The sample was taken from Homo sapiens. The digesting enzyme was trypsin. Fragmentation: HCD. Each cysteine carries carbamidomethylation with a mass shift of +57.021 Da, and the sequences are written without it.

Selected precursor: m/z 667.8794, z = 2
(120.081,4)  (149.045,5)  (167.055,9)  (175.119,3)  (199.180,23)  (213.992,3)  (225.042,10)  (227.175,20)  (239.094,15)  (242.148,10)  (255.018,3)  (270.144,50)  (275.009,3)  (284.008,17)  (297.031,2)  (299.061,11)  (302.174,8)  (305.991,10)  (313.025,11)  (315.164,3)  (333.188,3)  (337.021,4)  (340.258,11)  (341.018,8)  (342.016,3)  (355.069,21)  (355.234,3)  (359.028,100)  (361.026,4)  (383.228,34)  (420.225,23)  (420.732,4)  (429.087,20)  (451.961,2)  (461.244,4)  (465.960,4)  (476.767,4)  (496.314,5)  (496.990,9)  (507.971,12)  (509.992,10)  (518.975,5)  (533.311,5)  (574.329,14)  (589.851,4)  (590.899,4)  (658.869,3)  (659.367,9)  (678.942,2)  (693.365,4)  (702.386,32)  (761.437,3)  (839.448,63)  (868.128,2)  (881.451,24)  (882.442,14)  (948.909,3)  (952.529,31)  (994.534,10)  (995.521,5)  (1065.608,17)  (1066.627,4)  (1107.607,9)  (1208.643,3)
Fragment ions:
ion	m/z
y(1)	175.119
y(3)	333.188
y(4)	461.244
y(5)	574.329
y(6)	702.386
y(7)	839.448
y(7)++	420.225
y(8)	952.529
y(8)++	476.767
y(9)	1065.608
y(9)++	533.311
y(10)++	589.851
b(2)	270.144
b(3)	383.228
b(4)	496.314
b(6)	761.437
a(2)	242.148
a(3)	355.234
p-H2O++	658.869
p-NH3++	659.367
int(IL-CO)	199.180
int(IL)	227.175
int(ILL)	340.258
Sequence: [Acetyl]-NILLHQLQSAR
Confidence: secure
PTMs: acetylation on the N-terminus
Formula: C58H99N19O17
Share of listed intensity explained: 48%
Protein match: 2'-5'-oligoadenylate synthase 2 (OAS2, P29728)
Location: 278-288